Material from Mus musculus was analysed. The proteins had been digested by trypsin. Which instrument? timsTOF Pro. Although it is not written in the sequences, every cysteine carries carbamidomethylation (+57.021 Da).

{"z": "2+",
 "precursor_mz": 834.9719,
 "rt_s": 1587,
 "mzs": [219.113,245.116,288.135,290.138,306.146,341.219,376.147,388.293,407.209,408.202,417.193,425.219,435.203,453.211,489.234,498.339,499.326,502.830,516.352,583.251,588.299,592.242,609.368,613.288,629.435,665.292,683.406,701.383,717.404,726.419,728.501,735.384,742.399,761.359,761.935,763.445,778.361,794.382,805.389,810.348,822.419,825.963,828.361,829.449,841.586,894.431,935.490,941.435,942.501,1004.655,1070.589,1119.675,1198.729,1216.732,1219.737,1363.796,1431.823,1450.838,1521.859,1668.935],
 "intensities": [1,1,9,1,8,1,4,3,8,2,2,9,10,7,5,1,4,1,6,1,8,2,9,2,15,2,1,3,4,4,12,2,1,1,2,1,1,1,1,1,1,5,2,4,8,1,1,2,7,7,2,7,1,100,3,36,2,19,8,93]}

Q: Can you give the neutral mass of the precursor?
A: 1667.929 Da, which is the difference m/z − 1.00728 multiplied by 2.

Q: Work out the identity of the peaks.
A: y10 at 1216.73, p at 1668.94, y11 at 1363.80, y12 at 1450.84, y5 at 629.44, y6 at 728.50, b4-H2O at 435.20, b3-H2O at 288.14, a4 at 425.22, b3 at 306.15, internal PDYLV at 588.30, y13 at 1521.86, y7 at 841.59, y9 at 1119.68, y8 at 1004.66, b4 at 453.21, y4 at 516.35, p-H2O^2 at 825.96, internal PDYL at 489.23, y4-NH3 at 499.33, y12-NH3^2 at 717.40, y3 at 388.29, internal PDYLVI at 701.38, b8 at 941.44, b7 at 828.36, b6 at 665.29, y10-H2O at 1198.73, internal VIQ at 341.22, b7-H2O at 810.35, y8^2 at 502.83, b2 at 219.11, y4-H2O at 498.34

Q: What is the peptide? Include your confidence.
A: FASFPDYLVIQIKK, 0.99